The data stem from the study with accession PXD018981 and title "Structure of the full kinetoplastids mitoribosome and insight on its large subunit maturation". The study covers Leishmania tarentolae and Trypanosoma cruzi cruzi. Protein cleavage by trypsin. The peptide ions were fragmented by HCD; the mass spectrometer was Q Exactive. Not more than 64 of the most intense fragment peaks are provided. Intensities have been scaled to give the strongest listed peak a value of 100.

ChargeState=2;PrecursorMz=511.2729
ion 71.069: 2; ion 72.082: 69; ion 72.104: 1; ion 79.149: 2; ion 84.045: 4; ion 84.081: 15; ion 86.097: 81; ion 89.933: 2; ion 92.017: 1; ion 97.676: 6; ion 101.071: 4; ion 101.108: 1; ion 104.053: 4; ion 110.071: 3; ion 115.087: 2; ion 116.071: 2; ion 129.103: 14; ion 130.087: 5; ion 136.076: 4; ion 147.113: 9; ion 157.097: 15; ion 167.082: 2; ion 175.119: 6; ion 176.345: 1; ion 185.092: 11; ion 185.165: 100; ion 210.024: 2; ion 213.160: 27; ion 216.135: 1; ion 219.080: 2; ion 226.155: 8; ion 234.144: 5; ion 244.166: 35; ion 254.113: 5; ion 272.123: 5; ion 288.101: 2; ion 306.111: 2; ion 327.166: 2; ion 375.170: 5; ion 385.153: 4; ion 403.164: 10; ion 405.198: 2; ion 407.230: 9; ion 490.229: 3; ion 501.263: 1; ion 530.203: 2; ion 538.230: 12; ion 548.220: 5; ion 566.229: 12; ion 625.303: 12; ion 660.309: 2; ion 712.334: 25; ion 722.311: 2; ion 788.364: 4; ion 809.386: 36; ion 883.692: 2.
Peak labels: {"y1": 147.113, "y2": 244.166, "y3": 407.230, "y5": 625.303, "y6": 712.334, "y7": 809.386, "y7++": 405.198, "b2": 213.160, "y1-H2O": 129.103, "y1-NH3": 130.087, "y2-H2O": 226.155, "a2": 185.165, "internal PS-CO": 157.097, "internal PS-H2O": 167.082, "internal PS": 185.092, "internal SM": 219.080, "internal PSS-H2O": 254.113, "internal PSS": 272.123, "internal SSM-H2O": 288.101, "internal SSM": 306.111, "internal PSSM": 403.164, "internal PSSMY": 566.229, "imm. V": 72.082, "imm. K-NH3": 84.081, "imm. L/I": 86.097, "imm. K": 101.108, "imm. M": 104.053, "imm. Y": 136.076}
Likeliest peptide: VLPSSMYPK - confident
Chemical formula: C47H76N10O13S; Theoretical neutral mass: 1020.5314 Da; Mass error: -0.2 ppm; Explained intensity: 85%; Bonds covered: 6 of 8; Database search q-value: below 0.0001; From protein: Uncharacterized protein (LtaPh_2710600, A0A640KKI3); Protein positions: 141-149; Taxon: Leishmania tarentolae; Neutral mass: 1020.531 Da